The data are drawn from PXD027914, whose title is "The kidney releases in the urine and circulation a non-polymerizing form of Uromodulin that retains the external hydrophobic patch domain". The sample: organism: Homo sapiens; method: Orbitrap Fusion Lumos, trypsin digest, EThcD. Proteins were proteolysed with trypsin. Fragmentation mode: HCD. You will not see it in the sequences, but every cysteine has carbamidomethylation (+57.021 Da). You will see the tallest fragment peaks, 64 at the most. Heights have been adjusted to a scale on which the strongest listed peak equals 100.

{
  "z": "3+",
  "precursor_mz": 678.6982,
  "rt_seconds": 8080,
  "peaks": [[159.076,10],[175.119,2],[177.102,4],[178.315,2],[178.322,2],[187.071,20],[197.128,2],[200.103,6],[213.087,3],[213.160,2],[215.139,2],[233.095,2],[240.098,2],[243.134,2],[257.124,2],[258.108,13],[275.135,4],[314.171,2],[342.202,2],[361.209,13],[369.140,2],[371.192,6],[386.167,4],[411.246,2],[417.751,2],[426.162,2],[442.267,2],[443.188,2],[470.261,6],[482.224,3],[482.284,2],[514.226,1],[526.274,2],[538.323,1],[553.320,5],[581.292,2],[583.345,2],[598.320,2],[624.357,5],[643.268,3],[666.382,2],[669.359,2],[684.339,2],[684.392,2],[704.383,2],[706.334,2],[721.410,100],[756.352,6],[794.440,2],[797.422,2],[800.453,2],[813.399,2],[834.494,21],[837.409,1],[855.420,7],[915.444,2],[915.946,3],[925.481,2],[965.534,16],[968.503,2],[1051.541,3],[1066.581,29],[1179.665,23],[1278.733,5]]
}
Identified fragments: 175.12: y1 | 411.25: y3 | 482.28: y4 | 553.32: y5 | 624.36: y6 | 721.41: y7 | 361.21: y7²⁺ | 834.49: y8 | 417.75: y8²⁺ | 965.53: y9 | 1066.58: y10 | 1179.67: y11 | 1278.73: y12 | 187.07: b2 | 258.11: b3 | 386.17: b4 | 443.19: b5 | 514.23: b6 | 643.27: b7 | 756.35: b8 | 855.42: b9 | 968.50: b10 | 704.38: y7-NH3 | 240.10: b3-H2O | 369.14: b4-NH3 | 426.16: b5-NH3 | 837.41: b9-H2O | 1051.54: b11-H2O | 159.08: a2 | 197.13: int IT-H2O | 200.10: int AQ | 213.16: int LV | 215.14: int IT | 233.10: int TM | 243.13: int EL | 257.12: int AQG | 314.17: int AEL | 342.20: int ELV | 371.19: int GAEL
Ranked matches:
1. DAAQGAELVITMLPAAAHVR [75%]
2. DAAQGAELVLTMLPAAAHVR [25%]
Leucine and isoleucine cannot be told apart here.
Precursor neutral mass: 2033.073 Da